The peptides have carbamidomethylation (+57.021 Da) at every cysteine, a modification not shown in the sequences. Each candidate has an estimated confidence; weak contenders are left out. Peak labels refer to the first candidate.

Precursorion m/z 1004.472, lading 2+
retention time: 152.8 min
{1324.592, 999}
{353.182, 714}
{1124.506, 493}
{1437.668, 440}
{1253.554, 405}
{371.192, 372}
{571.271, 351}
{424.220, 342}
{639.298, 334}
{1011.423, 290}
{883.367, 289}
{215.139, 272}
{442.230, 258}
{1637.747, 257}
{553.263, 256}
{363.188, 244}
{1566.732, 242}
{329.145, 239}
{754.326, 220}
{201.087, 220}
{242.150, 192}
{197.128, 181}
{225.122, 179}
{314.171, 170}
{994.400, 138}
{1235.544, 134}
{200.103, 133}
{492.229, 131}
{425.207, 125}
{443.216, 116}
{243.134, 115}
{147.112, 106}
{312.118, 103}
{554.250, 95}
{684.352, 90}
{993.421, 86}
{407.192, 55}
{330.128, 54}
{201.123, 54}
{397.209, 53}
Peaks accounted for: y1 +K 147.112; y3 +SE 363.188; y4 +E 492.229; y5 +F 639.298; y6 +D 754.326; y7 +E 883.367; y8 +Q 1011.423; y9 +L 1124.506; y10 +E 1253.554; y11 +A 1324.592; y12 +I 1437.668; y13 +Q(+0.98) 1566.732; y14 +A 1637.747; b2 +EL 243.134; b3 +Q 371.192; b4 +A 442.230; b5 +Q(+0.98) 571.271; b6 +I 684.352; y8-H2O 993.421; y8-NH3 994.400; y10-H2O 1235.544; b2-H2O 225.122; b3-H2O 353.182; b4-H2O 424.220; b4-NH3 425.207; b5-H2O 553.263; b5-NH3 554.250; a2 215.139; internal-QA 200.103; internal-AQ(+0.98) 201.087; internal-LQ 242.150; internal-AQ(+0.98)I 314.171; internal-QAQ(+0.98) 329.145; internal-Q(+0.98)IAE 443.216
Candidate peptides: {"ELQAQ(+0.98)IAELQEDFESEK": "99%"}
Modifications: deamidation on Q5
Calculated mass: 2006.9320 Da
Explained intensity: 95%
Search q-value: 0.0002
Precursor neutral mass: 2006.929 Da

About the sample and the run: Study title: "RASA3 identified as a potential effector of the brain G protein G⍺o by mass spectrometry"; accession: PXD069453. Species of origin: Mus musculus. Experimental condition: material: whole brain lysate immunoprecipitate; treatment: control IgG IP; extract: gel plug in-gel tryptic digest. Cleaved with trypsin. The instrument used was Q Exactive Plus.